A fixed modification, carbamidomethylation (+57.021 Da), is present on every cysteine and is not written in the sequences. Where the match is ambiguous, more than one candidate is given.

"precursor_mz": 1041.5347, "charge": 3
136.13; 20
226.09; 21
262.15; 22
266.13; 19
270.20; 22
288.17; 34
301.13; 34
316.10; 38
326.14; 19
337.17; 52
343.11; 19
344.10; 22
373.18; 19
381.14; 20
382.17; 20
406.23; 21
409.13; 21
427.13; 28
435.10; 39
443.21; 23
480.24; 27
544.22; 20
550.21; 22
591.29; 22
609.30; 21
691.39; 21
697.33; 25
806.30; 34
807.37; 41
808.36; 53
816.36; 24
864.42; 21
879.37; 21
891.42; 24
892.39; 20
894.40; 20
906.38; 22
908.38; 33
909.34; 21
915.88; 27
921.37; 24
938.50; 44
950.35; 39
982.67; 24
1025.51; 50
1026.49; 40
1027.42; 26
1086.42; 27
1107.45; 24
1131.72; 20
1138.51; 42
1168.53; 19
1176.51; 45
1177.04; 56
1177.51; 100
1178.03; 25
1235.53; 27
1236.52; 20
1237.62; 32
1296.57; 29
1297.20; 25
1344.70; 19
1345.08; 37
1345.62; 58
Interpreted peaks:
y8: 938.50
y9 +S: 1025.51
y10 +L: 1138.51
y16++: 950.35
y21++: 1177.04
y22+++ +A: 808.36
y24++ +PA: 1296.57
y25++ +P: 1345.08
b3 +TSV: 288.17
b4 +M[Oxidation]: 435.10
b16++: 807.37
y8-NH3: 921.37
b3-H2O: 270.20
Imm-Y: 136.13
y9 M+1: 1026.49
Interpretation: TSVM[Oxidation]PPAAPPTASNKFEEILSPVVGTFYR
Posterior probability: 90%
PTMs: oxidation on M4
Precursor mass error: +0.9 ppm
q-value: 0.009
From protein: Biotin carboxyl carrier protein of acetyl-CoA carboxylase (Tery_1314, Q116D5)
Residues: 74-102
Taxon: Trichodesmium erythraeum
Order not fixed by the main ion series: T1-V3, P6-A7, P9-S13, N14-F16, E17-I19, P22-R29

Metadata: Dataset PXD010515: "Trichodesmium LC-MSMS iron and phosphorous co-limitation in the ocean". The material is from Trichodesmium erythraeum IMS101. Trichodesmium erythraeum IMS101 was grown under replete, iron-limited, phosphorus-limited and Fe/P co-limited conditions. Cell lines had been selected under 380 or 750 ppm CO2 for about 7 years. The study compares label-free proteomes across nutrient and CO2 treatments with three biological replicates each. Conditions of this sample: strain: IMS101. Protein digestion was performed with trypsin. Instrument | Orbitrap Fusion. Expect fragment mass errors of up to 0.5 m/z.